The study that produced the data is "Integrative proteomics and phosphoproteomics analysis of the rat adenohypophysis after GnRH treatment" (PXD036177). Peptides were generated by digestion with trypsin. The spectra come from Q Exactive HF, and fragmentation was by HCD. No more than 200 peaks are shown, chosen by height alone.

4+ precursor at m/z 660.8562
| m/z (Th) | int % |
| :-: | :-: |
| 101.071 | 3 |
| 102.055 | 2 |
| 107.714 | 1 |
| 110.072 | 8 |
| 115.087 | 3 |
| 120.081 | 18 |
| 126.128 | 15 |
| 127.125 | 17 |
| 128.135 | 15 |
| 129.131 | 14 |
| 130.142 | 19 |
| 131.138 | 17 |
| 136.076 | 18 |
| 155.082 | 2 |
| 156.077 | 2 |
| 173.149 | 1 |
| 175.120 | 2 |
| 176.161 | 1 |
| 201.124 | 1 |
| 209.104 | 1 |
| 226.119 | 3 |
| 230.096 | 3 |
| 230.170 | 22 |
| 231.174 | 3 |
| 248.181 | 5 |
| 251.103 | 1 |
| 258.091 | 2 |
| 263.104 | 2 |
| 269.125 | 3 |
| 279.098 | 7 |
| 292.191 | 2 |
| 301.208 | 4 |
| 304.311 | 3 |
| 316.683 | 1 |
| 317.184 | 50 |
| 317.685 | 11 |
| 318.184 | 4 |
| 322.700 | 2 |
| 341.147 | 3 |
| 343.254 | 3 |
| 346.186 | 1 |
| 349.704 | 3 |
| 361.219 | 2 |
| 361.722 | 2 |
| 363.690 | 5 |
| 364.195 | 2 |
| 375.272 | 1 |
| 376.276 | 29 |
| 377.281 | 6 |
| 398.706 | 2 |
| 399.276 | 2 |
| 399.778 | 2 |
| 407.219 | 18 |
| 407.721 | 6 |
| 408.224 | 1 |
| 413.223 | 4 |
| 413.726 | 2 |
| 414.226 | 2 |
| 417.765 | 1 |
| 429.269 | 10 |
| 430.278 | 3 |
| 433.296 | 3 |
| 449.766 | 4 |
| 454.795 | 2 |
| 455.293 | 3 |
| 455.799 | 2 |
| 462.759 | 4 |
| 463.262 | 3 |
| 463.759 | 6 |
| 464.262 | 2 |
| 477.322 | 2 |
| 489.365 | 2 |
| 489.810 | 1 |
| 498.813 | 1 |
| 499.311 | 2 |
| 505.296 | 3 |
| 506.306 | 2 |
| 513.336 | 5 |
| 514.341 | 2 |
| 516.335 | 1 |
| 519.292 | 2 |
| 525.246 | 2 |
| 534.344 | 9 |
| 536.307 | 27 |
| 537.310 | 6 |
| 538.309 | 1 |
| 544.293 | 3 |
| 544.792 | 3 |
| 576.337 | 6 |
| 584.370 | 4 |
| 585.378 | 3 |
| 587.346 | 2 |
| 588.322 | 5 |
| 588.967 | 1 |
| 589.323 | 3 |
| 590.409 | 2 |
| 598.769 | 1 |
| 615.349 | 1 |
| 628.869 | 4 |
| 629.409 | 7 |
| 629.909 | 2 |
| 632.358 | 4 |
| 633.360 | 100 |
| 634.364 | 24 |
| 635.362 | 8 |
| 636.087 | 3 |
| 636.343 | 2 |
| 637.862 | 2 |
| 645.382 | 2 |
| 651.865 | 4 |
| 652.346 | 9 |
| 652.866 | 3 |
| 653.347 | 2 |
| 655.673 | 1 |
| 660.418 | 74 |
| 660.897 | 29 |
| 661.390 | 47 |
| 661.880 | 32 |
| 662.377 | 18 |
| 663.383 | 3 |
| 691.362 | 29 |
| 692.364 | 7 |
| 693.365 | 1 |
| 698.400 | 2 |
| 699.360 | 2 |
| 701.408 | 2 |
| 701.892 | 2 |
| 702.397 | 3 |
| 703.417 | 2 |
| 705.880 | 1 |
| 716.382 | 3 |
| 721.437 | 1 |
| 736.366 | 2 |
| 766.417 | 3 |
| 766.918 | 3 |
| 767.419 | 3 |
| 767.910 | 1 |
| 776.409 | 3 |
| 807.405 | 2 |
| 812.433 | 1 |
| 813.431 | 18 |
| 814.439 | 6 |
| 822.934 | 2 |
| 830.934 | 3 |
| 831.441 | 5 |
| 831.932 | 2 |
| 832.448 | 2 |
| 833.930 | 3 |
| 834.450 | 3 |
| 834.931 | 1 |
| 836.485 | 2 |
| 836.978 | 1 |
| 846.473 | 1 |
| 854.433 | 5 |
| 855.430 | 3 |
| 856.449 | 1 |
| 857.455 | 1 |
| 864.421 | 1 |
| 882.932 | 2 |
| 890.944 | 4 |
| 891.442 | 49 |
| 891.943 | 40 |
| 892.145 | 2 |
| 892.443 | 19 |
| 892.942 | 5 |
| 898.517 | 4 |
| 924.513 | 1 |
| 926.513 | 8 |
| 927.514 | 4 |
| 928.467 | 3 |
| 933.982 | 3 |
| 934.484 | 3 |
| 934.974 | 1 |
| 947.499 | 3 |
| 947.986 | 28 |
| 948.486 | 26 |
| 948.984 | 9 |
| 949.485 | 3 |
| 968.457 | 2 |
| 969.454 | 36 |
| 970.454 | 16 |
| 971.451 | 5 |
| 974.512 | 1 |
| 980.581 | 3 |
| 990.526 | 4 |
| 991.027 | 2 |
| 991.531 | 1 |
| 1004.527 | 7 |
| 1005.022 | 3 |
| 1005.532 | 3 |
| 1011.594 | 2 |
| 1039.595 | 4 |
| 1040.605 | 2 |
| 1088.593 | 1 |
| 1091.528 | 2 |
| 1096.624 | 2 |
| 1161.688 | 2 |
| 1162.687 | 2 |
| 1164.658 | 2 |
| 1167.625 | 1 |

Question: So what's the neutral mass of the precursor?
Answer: First m/z − 1.00728, then × 4: 2639.396 Da.

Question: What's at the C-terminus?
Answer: Residue: lysine (K).

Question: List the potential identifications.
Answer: (tmt)-AQFDYDPQK(tmt)DDLIPC(cam)K(tmt) - 99%

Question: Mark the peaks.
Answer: Q immonium (101.07), F immonium (120.08), reporter ion (126.13), reporter ion (127.13), reporter ion (128.14), reporter ion (129.13), reporter ion (130.14), reporter ion (131.14), Y immonium (136.08), internal PQ (226.12), internal PC(cam)-CO (230.10), whole tag (230.17), whole tag iso1 (231.17), internal DY-CO (251.10), internal PC(cam) (258.09), internal FD (263.10), internal DY (279.10), b1 (301.21), y3^2 (317.18), y3^2 iso1 (317.69), y3^2 iso2 (318.18), internal DPQ (341.15), y1 (376.28), y1 iso1 (377.28), b2 (429.27), y2 (536.31), y2 iso1 (537.31), y2 iso2 (538.31), b3 (576.34), internal K(tmt)DD (588.32), internal K(tmt)DD iso1 (589.32), y3-H2O (615.35), y3 (633.36), y3 iso1 (634.36), y3 iso2 (635.36), b4 (691.36), b4 iso1 (692.36), b4 iso2 (693.37), internal DPQK(tmt) (698.40), internal K(tmt)DDL (701.41), internal QK(tmt)DD (716.38), b9-NH3^2 (767.91), b9^2 (776.41), internal PQK(tmt)DD (813.43), internal PQK(tmt)DD iso1 (814.44), b10^2 (833.93), y10^2 (836.49), b5 (854.43), b5 iso1 (855.43), b11-NH3^2 (882.93), b11^2 (891.44), b11^2 iso1 (891.94), b11^2 iso2 (892.44), b11^2 iso3 (892.94), internal PQK(tmt)DDL (926.51), internal PQK(tmt)DDL iso1 (927.51), b12^2 (947.99), b12^2 iso1 (948.49), b12^2 iso2 (948.98), b12^2 iso3 (949.49), b6 (969.45), b6 iso1 (970.45), b6 iso2 (971.45), b13^2 (1004.53), b13^2 iso1 (1005.02), b13^2 iso2 (1005.53)

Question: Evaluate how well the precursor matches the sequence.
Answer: That is an error of +3.1 ppm, since the calculated m/z is 660.8541.